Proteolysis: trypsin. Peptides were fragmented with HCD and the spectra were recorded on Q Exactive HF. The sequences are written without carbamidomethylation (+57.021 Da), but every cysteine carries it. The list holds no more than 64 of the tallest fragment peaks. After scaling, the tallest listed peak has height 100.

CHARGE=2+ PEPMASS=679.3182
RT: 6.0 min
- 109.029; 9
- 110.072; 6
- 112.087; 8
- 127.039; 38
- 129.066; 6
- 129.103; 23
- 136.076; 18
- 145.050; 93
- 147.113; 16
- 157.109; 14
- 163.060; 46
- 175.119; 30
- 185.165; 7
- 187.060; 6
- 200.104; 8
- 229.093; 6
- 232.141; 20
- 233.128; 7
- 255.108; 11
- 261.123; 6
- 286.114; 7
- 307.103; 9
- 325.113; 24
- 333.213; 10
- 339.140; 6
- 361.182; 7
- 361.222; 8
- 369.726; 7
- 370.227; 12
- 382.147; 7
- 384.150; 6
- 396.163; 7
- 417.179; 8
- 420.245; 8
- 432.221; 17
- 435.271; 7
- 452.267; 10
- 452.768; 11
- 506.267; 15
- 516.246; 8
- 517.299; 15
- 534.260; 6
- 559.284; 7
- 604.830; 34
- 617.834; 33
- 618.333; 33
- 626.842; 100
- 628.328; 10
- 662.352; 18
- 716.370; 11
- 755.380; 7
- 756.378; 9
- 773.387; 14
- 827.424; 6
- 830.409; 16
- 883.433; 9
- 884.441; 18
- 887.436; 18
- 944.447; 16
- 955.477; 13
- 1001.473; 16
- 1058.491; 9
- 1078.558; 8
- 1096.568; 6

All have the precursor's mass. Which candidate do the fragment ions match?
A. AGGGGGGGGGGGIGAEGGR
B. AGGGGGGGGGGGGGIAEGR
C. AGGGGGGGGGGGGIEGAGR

Selected: B, AGGGGGGGGGGGGGIAEGR. Matches among the b and y ions: 10 for A, 12 for B and 10 for C.

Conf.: 0.99
Explained peaks:
R-NH3 immonium	112.09
b2	129.07
y1-H2O	157.11
y1	175.12
internal GGGG	229.09
y2	232.14
b6-H2O	339.14
y3	361.18
b7-H2O	396.16
y4	432.22
y8	716.37
y9-H2O	755.38
y9	773.39
y10	830.41
y11	887.44
y12	944.45
y13	1001.47
y14	1058.49